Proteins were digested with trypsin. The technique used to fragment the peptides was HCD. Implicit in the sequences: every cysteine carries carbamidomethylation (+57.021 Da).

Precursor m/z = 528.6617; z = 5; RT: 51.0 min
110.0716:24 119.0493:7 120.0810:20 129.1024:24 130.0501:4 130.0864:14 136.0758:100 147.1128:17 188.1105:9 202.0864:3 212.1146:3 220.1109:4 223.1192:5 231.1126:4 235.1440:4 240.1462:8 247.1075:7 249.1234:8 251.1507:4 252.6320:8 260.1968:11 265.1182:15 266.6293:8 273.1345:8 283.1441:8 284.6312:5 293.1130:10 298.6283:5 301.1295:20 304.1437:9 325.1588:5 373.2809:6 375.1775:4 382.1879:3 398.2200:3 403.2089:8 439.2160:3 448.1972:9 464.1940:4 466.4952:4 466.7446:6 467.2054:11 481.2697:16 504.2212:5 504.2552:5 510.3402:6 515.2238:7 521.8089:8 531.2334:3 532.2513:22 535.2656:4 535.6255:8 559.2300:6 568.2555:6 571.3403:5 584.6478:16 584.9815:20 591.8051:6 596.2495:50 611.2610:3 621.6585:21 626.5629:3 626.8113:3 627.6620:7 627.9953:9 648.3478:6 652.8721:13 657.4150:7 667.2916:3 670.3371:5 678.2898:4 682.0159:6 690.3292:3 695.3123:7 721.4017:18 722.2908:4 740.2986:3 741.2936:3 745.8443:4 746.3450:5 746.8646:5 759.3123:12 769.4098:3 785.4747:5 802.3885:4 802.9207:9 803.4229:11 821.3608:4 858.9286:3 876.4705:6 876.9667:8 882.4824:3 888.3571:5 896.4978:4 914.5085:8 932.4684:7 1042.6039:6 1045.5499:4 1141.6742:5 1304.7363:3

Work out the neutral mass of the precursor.
The value is 2638.272 Da, the product of (m/z − 1.00728) and 5.

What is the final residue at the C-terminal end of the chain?
The residue is lysine (K).

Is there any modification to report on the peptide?
Reportable modification: yes; oxidation on M1.

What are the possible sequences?
1) M(+15.99)RYEYEFYHYVKEQFHLLK (99%)

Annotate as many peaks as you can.
147.1128,y1+
260.1968,y2+
373.2809,y3+
510.3402,y4+
657.4150,y5+
785.4747,y6+
914.5085,y7+
1042.6039,y8+
521.8089,y8++
1141.6742,y9+
571.3403,y9++
1304.7363,y10+
652.8721,y10++
721.4017,y11++
481.2697,y11+++
535.6255,y12+++
876.4705,y13++
584.6478,y13+++
627.6620,y14+++
682.0159,y15+++
304.1437,b2+
467.2054,b3+
596.2495,b4+
298.6283,b4++
759.3123,b5+
888.3571,b6+
129.1024,y1-H2O+
130.0864,y1-NH3+
896.4978,y7-H2O+
932.4684,y14-NH3++
240.1462,b2-CH4SO+
403.2089,b3-CH4SO+
532.2513,b4-CH4SO+
695.3123,b5-CH4SO+
439.2160,a3+
568.2555,a4+
251.1507,internal HL
265.1182,internal YE-CO
273.1345,internal YH-CO
293.1130,internal YE
301.1295,internal YH
398.2200,internal FHL
448.1972,internal FYH
464.1940,internal YHY
611.2610,internal FYHY
110.0716,imm(H)
120.0810,imm(F)
136.0758,imm(Y)
584.9815,y13+++ isotope
627.9953,y14+++ isotope
876.9667,y13++ isotope

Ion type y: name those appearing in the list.
y1, y2, y3, y4, y5, y6, y7, y8, y9, y10, y11, y12, y13, y14 and y15.